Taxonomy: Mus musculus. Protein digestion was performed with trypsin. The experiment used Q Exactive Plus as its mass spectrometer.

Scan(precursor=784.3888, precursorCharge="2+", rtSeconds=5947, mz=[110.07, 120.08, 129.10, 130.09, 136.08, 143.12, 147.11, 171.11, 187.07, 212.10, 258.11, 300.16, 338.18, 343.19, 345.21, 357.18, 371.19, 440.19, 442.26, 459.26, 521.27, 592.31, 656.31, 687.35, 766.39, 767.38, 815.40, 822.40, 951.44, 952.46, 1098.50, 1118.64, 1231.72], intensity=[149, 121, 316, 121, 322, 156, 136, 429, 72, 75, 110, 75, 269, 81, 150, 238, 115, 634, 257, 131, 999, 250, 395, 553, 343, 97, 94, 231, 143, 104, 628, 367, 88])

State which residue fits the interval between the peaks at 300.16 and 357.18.
The step is 57.02; glycine (G) has residue mass 57.02 and matches it.

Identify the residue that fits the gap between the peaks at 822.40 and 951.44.
The interval measures 129.04 and matches glutamate (E), residue mass 129.04.

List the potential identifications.
VAEGIFETEAPGGYK
Certainty: 99%

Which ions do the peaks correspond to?
120.08: immonium F
129.10: y1-18
130.09: y1-17
136.08: immonium Y
143.12: a2
147.11: y1
171.11: b2
187.07: EG internal
212.10: PGG internal
258.11: AEG internal
300.16: b3
357.18: b4
371.19: AEGI internal
521.27: y5
592.31: y6
822.40: y8
951.44: y9
1098.50: y10

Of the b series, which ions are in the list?
b2, b3 and b4.

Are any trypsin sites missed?
Zero missed sites.

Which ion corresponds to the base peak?
You are looking at y5 at m/z 521.27, which corresponds to the last 5 residues (PGGYK), charge 1+.

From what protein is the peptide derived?
Glyoxalase domain-containing protein 4 (Glod4, Q9CPV4), residues 110 to 124.